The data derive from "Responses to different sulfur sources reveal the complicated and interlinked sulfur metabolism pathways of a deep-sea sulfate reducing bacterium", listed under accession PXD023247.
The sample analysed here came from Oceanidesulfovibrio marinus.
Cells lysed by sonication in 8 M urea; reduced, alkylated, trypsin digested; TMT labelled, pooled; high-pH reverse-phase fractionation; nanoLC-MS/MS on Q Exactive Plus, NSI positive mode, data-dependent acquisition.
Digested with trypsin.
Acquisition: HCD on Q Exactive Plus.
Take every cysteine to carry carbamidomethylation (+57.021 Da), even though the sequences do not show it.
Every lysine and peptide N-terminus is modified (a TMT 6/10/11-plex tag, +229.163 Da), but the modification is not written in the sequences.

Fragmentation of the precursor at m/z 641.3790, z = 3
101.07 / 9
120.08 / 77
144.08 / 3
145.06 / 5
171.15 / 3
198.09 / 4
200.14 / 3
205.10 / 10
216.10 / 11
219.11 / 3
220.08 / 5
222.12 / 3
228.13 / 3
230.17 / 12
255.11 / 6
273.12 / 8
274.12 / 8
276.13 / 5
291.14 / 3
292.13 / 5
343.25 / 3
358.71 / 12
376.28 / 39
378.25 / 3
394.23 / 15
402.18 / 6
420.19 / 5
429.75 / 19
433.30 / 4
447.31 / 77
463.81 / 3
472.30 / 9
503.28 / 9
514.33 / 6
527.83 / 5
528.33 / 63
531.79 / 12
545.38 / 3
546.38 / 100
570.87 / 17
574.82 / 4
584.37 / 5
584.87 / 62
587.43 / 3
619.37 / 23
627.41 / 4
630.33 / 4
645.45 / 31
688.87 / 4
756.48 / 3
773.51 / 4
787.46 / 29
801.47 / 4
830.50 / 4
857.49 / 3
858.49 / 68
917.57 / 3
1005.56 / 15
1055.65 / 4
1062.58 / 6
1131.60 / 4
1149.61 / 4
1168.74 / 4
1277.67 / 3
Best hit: LEFPAAFGSQVVAK
Conf.: 99%
Mods: only the fixed ones
Molecular formula: C85[13C]8H146N18[15N]2O23
Residues the ladder does not order: P4-A5
Peak identities: 101.07 is immonium Q | 120.08 is immonium F | 145.06 is int. GS | 198.09 is int. SQ-H2O | 200.14 is int. QV-CO | 205.10 is int. FG | 216.10 is int. SQ | 219.11 is int. AF | 228.13 is int. QV | 230.17 is cleaved tag | 255.11 is int. GSQ-H2O | 273.12 is int. GSQ | 274.12 is int. FGS-H2O | 276.13 is int. AFG | 292.13 is int. FGS | 343.25 is b1 | 376.28 is y1 | 420.19 is int. FGSQ | 447.31 is y2 | 472.30 is b2 | 546.38 is y3 | 619.37 is b3 | 645.45 is y4 | 756.48 is y5-NH3 | 773.51 is y5 | 787.46 is b5 | 830.50 is a6 | 858.49 is b6 | 917.57 is y7 | 1005.56 is b7 | 1062.58 is b8 | 1131.60 is b9-H2O | 1149.61 is b9 | 1277.67 is b10